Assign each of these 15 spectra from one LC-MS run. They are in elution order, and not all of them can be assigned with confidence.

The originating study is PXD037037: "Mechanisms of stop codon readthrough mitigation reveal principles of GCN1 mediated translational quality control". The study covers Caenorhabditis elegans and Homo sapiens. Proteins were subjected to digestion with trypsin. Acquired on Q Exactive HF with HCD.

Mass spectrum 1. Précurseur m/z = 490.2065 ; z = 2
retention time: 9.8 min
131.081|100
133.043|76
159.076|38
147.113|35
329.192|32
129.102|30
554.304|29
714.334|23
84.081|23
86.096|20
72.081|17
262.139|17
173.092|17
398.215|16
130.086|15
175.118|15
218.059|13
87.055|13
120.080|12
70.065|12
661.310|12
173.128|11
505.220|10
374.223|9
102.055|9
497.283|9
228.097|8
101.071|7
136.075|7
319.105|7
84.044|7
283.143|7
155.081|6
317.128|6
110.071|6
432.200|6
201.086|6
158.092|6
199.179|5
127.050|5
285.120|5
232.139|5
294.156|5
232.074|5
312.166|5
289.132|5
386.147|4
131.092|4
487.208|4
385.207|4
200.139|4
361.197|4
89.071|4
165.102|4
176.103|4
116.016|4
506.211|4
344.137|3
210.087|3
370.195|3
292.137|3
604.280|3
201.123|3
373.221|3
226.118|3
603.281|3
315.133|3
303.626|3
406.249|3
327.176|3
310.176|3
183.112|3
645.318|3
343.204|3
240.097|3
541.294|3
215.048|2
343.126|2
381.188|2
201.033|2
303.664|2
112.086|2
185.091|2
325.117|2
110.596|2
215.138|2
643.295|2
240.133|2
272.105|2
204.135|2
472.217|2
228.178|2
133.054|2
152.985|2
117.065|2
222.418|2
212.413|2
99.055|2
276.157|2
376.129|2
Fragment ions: 175.118 -> y1, 232.139 -> y2, 505.220 -> y4, 604.280 -> y5, 661.310 -> y6, 159.076 -> b2, 319.105 -> b3, 376.129 -> b4, 158.092 -> y1-NH3, 327.176 -> y3-H2O, 487.208 -> y4-H2O, 131.081 -> a2, 317.128 -> internal-C(+57.02)GV, 70.065 -> P immonium, 72.081 -> V immonium, 112.086 -> R-NH3 immonium, 133.043 -> C(cam) immonium
Candidate sequences:
1) SAC(+57.02)GVC(+57.02)P(+15.99)GR (65%)

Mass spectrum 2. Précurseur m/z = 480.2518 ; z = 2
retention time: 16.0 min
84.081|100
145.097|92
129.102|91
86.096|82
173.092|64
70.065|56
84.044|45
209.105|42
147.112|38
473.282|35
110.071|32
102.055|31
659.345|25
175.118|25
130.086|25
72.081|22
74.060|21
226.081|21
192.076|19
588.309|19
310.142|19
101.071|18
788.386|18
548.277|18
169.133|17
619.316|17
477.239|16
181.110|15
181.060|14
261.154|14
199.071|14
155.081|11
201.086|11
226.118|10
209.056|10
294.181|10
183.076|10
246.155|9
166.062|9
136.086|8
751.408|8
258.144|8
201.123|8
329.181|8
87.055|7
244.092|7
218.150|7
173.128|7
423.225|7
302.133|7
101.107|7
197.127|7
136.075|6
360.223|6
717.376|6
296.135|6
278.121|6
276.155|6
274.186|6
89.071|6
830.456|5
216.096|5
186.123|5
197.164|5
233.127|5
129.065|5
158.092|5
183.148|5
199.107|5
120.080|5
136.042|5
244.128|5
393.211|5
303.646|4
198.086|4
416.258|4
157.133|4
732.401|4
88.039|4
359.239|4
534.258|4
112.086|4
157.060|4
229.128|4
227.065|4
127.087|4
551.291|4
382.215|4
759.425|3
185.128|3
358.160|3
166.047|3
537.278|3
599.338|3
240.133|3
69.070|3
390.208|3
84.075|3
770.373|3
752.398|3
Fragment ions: 147.112 -> y1, 310.142 -> y2, 423.225 -> y3, 551.291 -> y4, 751.408 -> y6, 209.105 -> b2, 296.135 -> b3, 537.278 -> b5, 129.102 -> y1-H2O, 130.086 -> y1-NH3, 534.258 -> y4-NH3, 278.121 -> b3-H2O, 181.110 -> a2, 84.044 -> Q-NH3 immonium, 84.081 -> K-NH3 immonium, 86.096 -> L/I immonium, 101.071 -> Q immonium, 101.107 -> K immonium, 110.071 -> H immonium
Candidate sequences:
1) AHSIQIM(+31.99)K (75%)

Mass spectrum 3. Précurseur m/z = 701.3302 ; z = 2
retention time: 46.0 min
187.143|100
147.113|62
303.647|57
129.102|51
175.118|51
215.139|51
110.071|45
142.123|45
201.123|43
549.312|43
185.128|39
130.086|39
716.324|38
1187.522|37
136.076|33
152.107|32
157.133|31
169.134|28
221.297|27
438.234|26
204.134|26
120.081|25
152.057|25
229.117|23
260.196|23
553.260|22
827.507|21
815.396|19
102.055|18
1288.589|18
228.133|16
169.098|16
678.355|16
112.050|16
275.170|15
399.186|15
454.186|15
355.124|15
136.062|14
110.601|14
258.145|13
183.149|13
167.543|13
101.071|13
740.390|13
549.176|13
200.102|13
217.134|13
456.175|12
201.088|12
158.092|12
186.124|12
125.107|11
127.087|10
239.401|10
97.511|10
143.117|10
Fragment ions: 147.113 -> y1, 204.134 -> y2, 275.170 -> y3, 438.234 -> y4, 553.260 -> y5, 716.324 -> y6, 815.396 -> y7, 1187.522 -> y11, 215.139 -> b2, 399.186 -> b4, 129.102 -> y1-H2O, 130.086 -> y1-NH3, 186.124 -> y2-H2O, 258.145 -> y3-NH3, 187.143 -> a2, 136.076 -> Y immonium
Candidate sequences:
1) LTSD(-18.01)STVYDYAGK (60%)
2) LTS(-18.01)DSTVYDYAGK (10%)
3) LTSDS(-18.01)TVYDYAGK (10%)
4) LTSDST(-18.01)VYDYAGK (5%)
Localization is not certain.

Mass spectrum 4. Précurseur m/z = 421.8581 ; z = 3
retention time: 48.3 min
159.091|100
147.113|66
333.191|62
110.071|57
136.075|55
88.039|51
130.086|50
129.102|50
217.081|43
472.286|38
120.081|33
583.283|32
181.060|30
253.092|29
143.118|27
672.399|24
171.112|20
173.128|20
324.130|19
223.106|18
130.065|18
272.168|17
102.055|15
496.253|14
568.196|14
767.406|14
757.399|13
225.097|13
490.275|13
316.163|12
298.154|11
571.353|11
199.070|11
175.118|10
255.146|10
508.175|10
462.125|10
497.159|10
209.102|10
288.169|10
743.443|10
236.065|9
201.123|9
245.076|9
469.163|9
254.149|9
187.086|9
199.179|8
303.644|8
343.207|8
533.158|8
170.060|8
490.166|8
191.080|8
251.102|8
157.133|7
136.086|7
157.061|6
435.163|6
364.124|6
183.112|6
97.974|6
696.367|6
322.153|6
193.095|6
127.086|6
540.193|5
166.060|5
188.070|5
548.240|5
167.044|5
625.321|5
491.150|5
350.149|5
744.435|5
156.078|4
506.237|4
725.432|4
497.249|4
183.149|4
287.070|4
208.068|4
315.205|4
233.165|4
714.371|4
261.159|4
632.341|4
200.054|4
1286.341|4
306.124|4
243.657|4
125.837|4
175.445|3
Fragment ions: 147.113 -> y1, 333.191 -> y2, 496.253 -> y3, 583.283 -> y4, 696.367 -> y5, 767.406 -> y6, 245.076 -> b2, 497.159 -> b4, 568.196 -> b5, 129.102 -> y1-H2O, 130.086 -> y1-NH3, 316.163 -> y2-NH3, 88.039 -> a1, 217.081 -> a2, 469.163 -> a4, 173.128 -> internal-LS-CO, 183.112 -> internal-LS-H2O, 201.123 -> internal-LS, 209.102 -> internal-HA, 223.106 -> internal-SY-CO, 225.097 -> internal-DH-CO, 251.102 -> internal-SY, 253.092 -> internal-DH, 322.153 -> internal-YW-CO, 324.130 -> internal-DHA, 350.149 -> internal-YW, 102.055 -> E immonium, 110.071 -> H immonium, 136.075 -> Y immonium, 159.091 -> W immonium
Candidate sequences:
1) DEDHALSYWK (99%)
Molecular formula: C57H78N14O19
Error: -3.4 ppm
Share of listed intensity explained: 59%
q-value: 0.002

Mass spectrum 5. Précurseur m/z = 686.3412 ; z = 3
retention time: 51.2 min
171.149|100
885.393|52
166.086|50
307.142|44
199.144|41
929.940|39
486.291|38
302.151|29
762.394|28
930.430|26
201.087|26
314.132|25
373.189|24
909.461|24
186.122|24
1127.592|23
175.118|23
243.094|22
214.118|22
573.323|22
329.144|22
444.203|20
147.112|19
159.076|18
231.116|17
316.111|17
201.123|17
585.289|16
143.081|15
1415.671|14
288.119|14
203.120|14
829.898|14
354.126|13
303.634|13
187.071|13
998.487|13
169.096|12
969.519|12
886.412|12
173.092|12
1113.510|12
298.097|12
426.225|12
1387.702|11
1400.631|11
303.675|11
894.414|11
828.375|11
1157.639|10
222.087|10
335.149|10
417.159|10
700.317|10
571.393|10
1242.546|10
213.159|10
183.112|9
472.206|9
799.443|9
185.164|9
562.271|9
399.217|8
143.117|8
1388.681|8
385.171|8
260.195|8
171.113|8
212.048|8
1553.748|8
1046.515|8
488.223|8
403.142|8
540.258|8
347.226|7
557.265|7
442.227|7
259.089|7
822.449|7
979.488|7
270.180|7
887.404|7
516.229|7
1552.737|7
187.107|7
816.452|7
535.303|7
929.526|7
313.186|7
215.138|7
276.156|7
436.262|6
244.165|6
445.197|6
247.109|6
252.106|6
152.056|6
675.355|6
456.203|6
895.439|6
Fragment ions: 147.112 -> y1, 307.142 -> y2, 444.203 -> y3, 829.898 -> y14^2+, 894.414 -> y15^2+, 929.940 -> y16^2+, 979.488 -> y17^2+, 199.144 -> b2, 270.180 -> b3, 399.217 -> b4, 540.258 -> y4-NH3, 171.149 -> a2
Candidate sequences:
1) VVAEYLN(-17.03)GAVREESIHC(+57.02)K (30%)

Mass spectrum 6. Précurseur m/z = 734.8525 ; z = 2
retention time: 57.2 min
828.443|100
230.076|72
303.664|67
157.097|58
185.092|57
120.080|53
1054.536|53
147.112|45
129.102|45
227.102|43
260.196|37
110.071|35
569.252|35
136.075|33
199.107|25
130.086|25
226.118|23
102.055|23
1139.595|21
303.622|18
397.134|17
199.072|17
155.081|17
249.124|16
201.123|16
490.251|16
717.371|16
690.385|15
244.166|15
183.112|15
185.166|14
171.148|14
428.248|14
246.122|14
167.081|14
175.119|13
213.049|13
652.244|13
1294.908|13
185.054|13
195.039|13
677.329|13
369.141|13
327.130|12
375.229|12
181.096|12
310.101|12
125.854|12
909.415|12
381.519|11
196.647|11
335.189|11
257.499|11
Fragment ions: 147.112 -> y1, 260.196 -> y2, 490.251 -> y4, 828.443 -> y7, 1054.536 -> y9, 230.076 -> b2, 327.130 -> b3, 129.102 -> y1-H2O, 130.086 -> y1-NH3, 213.049 -> b2-NH3, 310.101 -> b3-NH3, 397.134 -> b4-NH3, 569.252 -> internal-PQLDD, 102.055 -> E immonium
Candidate sequences:
1) DNPSPEPQLDDIK selected as M+1 (99%)
Molecular formula: C62H98N16O25
Share of listed intensity explained: 38%
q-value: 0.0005

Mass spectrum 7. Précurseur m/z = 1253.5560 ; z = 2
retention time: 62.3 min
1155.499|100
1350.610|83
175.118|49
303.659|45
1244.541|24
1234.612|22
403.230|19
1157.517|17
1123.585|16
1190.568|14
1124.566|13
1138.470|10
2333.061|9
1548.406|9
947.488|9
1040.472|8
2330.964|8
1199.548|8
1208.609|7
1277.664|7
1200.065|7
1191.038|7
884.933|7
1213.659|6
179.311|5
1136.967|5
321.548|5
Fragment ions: 175.118 -> y1, 403.230 -> y3, 1350.610 -> y11, 1040.472 -> b9, 1155.499 -> b10, 1138.470 -> b10-NH3, 1244.541 -> precursor-NH3^2+
Candidate sequences:
1) RHLANMMGEDPETFTQEDIDR selected as M+1 (60%)

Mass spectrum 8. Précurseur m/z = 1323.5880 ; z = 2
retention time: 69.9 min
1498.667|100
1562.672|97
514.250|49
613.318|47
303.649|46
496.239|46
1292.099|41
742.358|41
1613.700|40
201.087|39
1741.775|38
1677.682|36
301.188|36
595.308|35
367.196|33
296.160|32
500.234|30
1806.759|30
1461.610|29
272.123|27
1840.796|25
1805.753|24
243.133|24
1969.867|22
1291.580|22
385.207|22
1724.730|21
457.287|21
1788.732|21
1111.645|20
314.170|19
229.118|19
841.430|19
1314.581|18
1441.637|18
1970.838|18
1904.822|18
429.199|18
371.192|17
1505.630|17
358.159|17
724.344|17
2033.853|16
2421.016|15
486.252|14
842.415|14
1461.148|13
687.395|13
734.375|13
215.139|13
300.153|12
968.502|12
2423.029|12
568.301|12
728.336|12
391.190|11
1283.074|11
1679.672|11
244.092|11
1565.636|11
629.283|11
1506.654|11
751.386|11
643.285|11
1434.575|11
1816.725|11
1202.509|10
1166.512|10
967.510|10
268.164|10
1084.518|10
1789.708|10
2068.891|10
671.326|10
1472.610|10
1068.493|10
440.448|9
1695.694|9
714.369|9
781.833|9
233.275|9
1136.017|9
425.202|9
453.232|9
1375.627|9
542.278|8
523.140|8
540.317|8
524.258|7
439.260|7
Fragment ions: 301.188 -> y3, 457.287 -> y4, 751.386 -> y6, 1068.493 -> y9, 1505.630 -> y13, 1562.672 -> y14, 781.833 -> y14^2+, 1677.682 -> y15, 1805.753 -> y16, 1904.822 -> y17, 2033.853 -> y18, 243.133 -> b2, 314.170 -> b3, 385.207 -> b4, 514.250 -> b5, 613.318 -> b6, 742.358 -> b7, 841.430 -> b8, 1084.518 -> b10, 687.395 -> y6-CH4SO, 1498.667 -> y14-CH4SO, 1613.700 -> y15-CH4SO, 1788.732 -> y16-NH3, 1969.867 -> y18-CH4SO, 296.160 -> b3-H2O, 367.196 -> b4-H2O, 496.239 -> b5-H2O, 595.308 -> b6-H2O, 724.344 -> b7-H2O, 215.139 -> a2, 486.252 -> a5, 714.369 -> a7, 1314.581 -> precursor-H2O^2+, 201.087 -> internal-AE, 229.118 -> internal-EV, 244.092 -> internal-QD, 272.123 -> internal-AAE, 300.153 -> internal-AEV, 358.159 -> internal-EVE, 371.192 -> internal-AAEV, 429.199 -> internal-AEVE, 1806.759 -> y16 isotope
Candidate sequences:
1) ELAAEVEVQDGPNED(-18.01)GEMFM(+15.99)RPGK (65%)
2) ELAAEVEVQDGPNE(-18.01)DGEMFM(+15.99)RPGK (20%)
Localization is not certain.

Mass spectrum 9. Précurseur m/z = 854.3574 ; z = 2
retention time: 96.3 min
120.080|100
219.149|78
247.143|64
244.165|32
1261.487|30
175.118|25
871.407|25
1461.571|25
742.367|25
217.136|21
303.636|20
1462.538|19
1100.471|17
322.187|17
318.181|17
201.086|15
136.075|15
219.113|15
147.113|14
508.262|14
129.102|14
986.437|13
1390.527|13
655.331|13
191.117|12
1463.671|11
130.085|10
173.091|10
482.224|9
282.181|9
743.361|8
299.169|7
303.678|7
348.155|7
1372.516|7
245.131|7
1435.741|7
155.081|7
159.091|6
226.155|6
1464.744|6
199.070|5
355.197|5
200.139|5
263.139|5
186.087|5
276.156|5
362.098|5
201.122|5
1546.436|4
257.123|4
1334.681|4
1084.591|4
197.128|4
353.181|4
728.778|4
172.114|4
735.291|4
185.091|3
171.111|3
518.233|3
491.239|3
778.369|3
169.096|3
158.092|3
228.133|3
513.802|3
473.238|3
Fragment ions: 175.118 -> y1, 322.187 -> y2, 508.262 -> y3, 655.331 -> y4, 742.367 -> y5, 871.407 -> y6, 986.437 -> y7, 1261.487 -> y9, 1390.527 -> y10, 1461.571 -> y11, 247.143 -> b2, 318.181 -> b3, 158.092 -> y1-NH3, 491.239 -> y3-NH3, 1372.516 -> y10-H2O, 219.149 -> a2, 173.091 -> internal-AE-CO, 191.117 -> internal-FA-CO, 201.086 -> internal-AE, 219.113 -> internal-FA, 348.155 -> internal-FAE, 120.080 -> F immonium, 159.091 -> W immonium
Candidate sequences:
1) VFAEC(+57.02)N(+0.98)DESFWFR (98%)
Molecular formula: C78H102N18O24S
Error: -1.9 ppm
Share of listed intensity explained: 61%
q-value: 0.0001

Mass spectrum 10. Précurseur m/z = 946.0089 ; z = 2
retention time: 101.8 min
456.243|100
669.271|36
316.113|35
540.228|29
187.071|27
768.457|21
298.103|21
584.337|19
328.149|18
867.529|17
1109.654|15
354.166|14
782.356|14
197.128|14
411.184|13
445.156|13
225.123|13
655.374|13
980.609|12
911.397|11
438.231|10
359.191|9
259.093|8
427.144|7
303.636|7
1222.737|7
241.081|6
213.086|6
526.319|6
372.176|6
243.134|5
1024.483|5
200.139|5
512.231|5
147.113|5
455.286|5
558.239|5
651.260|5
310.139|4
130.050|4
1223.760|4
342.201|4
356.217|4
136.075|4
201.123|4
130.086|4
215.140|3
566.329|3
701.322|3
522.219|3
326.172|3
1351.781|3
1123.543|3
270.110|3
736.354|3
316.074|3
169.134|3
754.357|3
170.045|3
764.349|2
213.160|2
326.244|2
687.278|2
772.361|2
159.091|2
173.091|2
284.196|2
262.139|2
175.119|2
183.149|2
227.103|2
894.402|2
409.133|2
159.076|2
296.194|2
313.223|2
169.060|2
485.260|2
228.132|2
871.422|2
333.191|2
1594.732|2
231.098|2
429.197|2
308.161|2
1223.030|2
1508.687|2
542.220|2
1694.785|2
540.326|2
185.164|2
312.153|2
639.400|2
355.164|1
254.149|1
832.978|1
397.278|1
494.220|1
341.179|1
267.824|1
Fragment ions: none made
Candidate sequences: unidentified

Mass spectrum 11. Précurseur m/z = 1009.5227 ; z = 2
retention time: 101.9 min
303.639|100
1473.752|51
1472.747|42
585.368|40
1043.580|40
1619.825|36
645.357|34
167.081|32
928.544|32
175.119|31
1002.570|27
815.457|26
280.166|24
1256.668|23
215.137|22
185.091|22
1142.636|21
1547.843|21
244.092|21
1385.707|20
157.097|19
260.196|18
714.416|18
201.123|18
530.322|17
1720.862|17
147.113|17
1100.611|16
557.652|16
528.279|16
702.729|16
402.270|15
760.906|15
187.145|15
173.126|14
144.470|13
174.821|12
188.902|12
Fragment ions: 175.119 -> y1, 585.368 -> y5, 714.416 -> y6, 815.457 -> y7, 928.544 -> y8, 1043.580 -> y9, 1142.636 -> y10, 1256.668 -> y11, 1385.707 -> y12, 1472.747 -> y13, 1619.825 -> y14, 1720.862 -> y15, 185.091 -> b2, 167.081 -> b2-H2O, 280.166 -> b3-H2O, 528.279 -> b5-H2O, 157.097 -> a2, 173.126 -> internal-SL-CO, 187.145 -> internal-LT-CO, 201.123 -> internal-SL, 215.137 -> internal-LT, 244.092 -> internal-EN, 1473.752 -> y13 isotope
Candidate sequences:
1) PSLTFSENVDLTEPIISR (99%)
Molecular formula: C89H144N22O31
Error: -2.9 ppm
Share of listed intensity explained: 63%
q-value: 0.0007
Peptide ends: one end was not made by the enzyme

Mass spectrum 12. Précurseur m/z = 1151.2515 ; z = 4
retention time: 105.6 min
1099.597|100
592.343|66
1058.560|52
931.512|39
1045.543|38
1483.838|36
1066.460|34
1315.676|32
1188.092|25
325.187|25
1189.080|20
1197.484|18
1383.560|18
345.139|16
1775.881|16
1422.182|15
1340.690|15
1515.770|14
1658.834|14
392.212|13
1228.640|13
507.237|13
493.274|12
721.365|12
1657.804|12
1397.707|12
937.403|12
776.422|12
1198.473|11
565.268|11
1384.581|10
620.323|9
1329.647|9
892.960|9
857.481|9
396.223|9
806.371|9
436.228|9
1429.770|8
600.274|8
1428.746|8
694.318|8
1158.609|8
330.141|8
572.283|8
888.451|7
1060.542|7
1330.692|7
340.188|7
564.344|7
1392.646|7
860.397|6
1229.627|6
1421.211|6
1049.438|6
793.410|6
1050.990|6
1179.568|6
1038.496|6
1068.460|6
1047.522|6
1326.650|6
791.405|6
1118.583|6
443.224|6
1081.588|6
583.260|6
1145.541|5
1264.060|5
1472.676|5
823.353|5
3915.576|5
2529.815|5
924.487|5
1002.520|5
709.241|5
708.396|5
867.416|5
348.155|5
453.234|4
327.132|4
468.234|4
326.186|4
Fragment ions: 436.228 -> y3, 565.268 -> y4, 694.318 -> y5, 823.353 -> y6, 937.403 -> y7, 1066.460 -> y8, 1197.484 -> y9, 1383.560 -> y10, 1049.438 -> y8-NH3, 345.139 -> b4-H2O, 1326.650 -> b13-NH3, 1050.990 -> b20-NH3^2+
Candidate sequences:
1) SSTSPSIINEDVIINGHSHEDDNPFAEYM(+15.99)WMENEEEFNR selected as M+3 (40%)
2) SSTSPSIINEDVIIN(+0.98)GHSHEDDNPFAEYM(+15.99)WMENEEEFNR selected as M+2 (15%)
The extra dalton could be deamidation or an isotope peak.

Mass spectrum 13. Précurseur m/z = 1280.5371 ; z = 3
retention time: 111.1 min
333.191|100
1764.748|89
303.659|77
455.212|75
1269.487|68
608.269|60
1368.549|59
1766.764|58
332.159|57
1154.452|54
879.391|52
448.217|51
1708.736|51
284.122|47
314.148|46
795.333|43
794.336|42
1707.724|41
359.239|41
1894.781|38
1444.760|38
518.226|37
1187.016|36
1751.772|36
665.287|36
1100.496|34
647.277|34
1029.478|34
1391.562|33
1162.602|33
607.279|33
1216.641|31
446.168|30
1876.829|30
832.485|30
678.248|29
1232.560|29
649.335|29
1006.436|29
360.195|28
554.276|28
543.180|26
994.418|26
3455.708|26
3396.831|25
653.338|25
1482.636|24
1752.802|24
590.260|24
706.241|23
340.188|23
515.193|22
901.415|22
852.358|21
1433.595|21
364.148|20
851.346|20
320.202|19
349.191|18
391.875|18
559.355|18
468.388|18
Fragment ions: 349.191 -> y3, 649.335 -> y6, 901.415 -> y8, 1029.478 -> y10, 446.168 -> b4, 543.180 -> b5-NH3, 706.241 -> b6-NH3
Candidate sequences:
1) SGWDNYEFDINEVEEGPVFAMC(+57.02)M(+15.99)AGAHDQATMAK selected as M+3 (30%)
2) SGWDNYEFDINEVEEGPVFAM(+15.99)C(+57.02)MAGAHDQATMAK selected as M+3 (25%)
Localization is not certain.

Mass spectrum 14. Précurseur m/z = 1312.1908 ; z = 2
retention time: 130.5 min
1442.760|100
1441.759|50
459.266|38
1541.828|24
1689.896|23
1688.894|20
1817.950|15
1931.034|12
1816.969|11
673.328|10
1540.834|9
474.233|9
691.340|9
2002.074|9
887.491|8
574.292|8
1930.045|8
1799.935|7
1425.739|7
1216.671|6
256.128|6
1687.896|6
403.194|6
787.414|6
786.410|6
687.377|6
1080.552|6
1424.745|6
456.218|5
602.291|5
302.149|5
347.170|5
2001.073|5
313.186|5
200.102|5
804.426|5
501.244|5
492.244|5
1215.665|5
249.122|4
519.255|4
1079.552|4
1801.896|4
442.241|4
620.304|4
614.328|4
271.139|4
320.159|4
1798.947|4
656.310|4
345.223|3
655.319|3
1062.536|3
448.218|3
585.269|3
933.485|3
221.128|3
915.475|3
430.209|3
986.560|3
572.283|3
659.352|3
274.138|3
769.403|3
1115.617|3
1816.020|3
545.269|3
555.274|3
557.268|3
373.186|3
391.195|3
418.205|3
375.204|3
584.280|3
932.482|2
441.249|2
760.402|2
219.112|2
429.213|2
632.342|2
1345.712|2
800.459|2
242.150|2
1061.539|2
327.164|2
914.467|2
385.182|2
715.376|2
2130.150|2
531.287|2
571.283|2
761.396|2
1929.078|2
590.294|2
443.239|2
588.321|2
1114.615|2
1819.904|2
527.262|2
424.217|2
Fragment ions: 545.269 -> y5, 1689.896 -> y15, 786.410 -> b7, 933.485 -> b8, 527.262 -> y5-H2O, 769.403 -> b7-NH3, 915.475 -> b8-H2O, 691.340 -> b12-NH3^2+, 787.414 -> b7 isotope
Candidate sequences:
1) GFLPENKFNHTLAEPILRDTGPR selected as M+1 (45%)

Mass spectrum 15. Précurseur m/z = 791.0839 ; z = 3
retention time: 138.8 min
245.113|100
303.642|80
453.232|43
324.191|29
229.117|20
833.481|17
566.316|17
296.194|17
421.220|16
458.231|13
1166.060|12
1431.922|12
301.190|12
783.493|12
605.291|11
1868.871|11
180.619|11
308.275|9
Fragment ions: 245.113 -> y2, 324.191 -> b3, 453.232 -> b4, 566.316 -> b5, 833.481 -> b8-H2O, 296.194 -> a3, 229.117 -> internal-VE
Candidate sequences:
1) Q(-17.03)IVEILTAYASAVGIGTTQVQPE (35%)